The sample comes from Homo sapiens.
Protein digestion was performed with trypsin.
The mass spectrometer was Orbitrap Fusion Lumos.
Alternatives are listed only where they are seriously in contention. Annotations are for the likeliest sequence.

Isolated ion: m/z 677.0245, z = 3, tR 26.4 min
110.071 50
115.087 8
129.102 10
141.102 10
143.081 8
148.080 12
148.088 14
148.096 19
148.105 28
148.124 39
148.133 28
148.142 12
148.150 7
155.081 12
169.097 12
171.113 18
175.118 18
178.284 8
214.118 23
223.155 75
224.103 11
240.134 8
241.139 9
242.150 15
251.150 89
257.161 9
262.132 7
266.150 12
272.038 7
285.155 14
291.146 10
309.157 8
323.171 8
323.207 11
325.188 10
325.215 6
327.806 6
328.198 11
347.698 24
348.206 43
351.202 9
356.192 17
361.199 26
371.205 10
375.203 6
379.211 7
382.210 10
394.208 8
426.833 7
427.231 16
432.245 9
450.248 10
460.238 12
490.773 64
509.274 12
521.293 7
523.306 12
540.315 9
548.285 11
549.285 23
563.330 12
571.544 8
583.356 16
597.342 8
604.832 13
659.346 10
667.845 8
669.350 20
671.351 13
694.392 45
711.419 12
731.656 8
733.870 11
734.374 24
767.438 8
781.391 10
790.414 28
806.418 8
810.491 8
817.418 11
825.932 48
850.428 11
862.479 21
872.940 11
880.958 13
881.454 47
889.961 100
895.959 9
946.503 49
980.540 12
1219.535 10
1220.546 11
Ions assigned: 175.118 = y1 +R; 348.206 = y5++; 980.540 = y8 +LGD; 490.773 = y8++; 548.285 = y9++ +D; 604.832 = y10++ +L; 669.350 = y11++ +E; 733.870 = y12++ +E; 790.414 = y13++ +L; 825.932 = y14++ +A; 889.961 = y15++ +Q; 946.503 = y16++ +L; 251.150 = b2 +HL; 379.211 = b3 +Q; 450.248 = b4 +A; 563.330 = b5 +L; 850.428 = y7-NH3; 817.418 = y14-NH3++; 880.958 = y15-H2O++; 881.454 = y15-NH3++; 361.199 = b3-H2O; 223.155 = a2; 671.351 = precursor-NH3+++; 171.113 = LG internal; 242.150 = LQ internal; 521.293 = NRHL internal; 110.071 = imm H
Candidates, best first:
- HLQALEELDLGDNRHLR, probability 99%
Elemental formula: C86H141N29O28 | Calculated mass: 2028.0501 Da | Cleavages seen: 11 of 16 | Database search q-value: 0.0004 | From protein: Reticulon-4 receptor-like 2 (RTN4RL2, Q86UN3) | Location: 104-120 | Neutral mass: 2028.052 Da